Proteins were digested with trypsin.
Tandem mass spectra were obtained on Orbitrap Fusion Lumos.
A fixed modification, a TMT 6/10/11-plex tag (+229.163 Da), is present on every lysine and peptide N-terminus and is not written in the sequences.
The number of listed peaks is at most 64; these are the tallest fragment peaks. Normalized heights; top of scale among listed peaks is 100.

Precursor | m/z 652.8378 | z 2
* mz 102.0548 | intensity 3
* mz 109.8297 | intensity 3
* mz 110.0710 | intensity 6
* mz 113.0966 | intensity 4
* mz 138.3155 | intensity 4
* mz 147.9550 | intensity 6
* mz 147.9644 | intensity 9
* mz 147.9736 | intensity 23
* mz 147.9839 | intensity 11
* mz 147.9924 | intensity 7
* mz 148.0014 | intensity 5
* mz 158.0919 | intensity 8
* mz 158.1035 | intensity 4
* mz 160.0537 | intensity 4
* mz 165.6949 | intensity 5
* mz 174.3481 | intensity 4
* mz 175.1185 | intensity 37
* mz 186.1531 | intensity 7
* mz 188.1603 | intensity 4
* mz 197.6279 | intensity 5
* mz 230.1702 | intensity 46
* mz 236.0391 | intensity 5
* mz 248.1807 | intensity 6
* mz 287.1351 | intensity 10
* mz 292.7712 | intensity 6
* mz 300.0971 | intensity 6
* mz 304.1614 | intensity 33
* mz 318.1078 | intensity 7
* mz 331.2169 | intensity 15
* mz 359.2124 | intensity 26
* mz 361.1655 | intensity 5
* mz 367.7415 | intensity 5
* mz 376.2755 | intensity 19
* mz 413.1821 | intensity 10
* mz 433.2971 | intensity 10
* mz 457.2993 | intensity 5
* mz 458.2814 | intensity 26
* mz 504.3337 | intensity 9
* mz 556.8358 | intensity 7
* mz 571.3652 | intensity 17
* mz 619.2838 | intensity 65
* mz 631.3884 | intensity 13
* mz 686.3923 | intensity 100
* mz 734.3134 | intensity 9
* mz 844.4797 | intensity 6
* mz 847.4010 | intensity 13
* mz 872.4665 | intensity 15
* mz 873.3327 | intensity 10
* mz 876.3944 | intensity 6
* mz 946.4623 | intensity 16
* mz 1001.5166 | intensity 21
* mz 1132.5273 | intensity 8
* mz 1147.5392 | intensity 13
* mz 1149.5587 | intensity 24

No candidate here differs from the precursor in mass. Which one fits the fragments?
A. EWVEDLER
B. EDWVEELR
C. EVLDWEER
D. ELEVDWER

Answer: C, EVLDWEER. Matched b and y ions per candidate: 5 for A, 3 for B, 12 for C and 5 for D.

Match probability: 99%
Peaks accounted for:
175.1185 → y1
304.1614 → y2
619.2838 → y4
734.3134 → y5
847.4010 → y6
946.4623 → y7
359.2124 → b1
458.2814 → b2
571.3652 → b3
686.3923 → b4
872.4665 → b5
1001.5166 → b6
158.0919 → y1-NH3
287.1351 → y2-NH3
331.2169 → a1
844.4797 → a5
102.0548 → imm. E
230.1702 → tag ion